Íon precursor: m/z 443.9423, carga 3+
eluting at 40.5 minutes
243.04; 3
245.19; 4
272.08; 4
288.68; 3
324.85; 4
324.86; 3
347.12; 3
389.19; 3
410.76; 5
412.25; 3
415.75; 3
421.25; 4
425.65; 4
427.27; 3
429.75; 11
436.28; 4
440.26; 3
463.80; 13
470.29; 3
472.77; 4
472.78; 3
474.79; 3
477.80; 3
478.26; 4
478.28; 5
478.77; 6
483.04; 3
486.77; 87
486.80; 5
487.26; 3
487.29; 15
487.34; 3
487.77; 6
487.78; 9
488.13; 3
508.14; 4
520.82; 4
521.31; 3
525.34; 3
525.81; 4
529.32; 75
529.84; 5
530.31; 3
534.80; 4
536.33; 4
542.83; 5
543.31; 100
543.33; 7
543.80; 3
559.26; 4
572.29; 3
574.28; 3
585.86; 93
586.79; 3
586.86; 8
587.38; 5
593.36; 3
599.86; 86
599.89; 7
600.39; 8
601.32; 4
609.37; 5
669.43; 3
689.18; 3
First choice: MTRISLRNLLL
ID confidence: almost certain, 99%
PTMs: none
Molecular formula: C58H108N18O15S
Calculated mass: 1328.7962 Da
Error: +6.6 ppm
Bonds covered: 6 of 10
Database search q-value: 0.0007
Protein match: Vitamin K-dependent gamma-carboxylase (Ggcx, Q9QYC7)
Position in protein: 698-708
Organism: Mus musculus
Precursor neutral mass: 1328.805 Da
Order not fixed by the main ion series: T2-R3, I4-R7
Fragment ions: 543.31 (b(9)²⁺) | 486.77 (b(8)²⁺) | 599.86 (b(10)²⁺) | 429.75 (b(7)²⁺) | 600.39 (y(10)²⁺ isotope) | 599.89 (y(10)²⁺) | 534.80 (b(9)-NH3²⁺) | 478.26 (b(8)-NH3²⁺) | 245.19 (y(2)) | 572.29 (b(5)-NH3) | 389.19 (b(3))

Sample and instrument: The biological material was derived from Mus musculus. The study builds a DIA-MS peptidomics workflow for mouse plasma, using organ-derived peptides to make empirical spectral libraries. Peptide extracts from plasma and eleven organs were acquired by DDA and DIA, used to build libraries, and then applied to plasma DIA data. Sample conditions: material: liver; extract: endogenous peptide extract. Protease digestion: not performed. Instrument: timsTOF HT.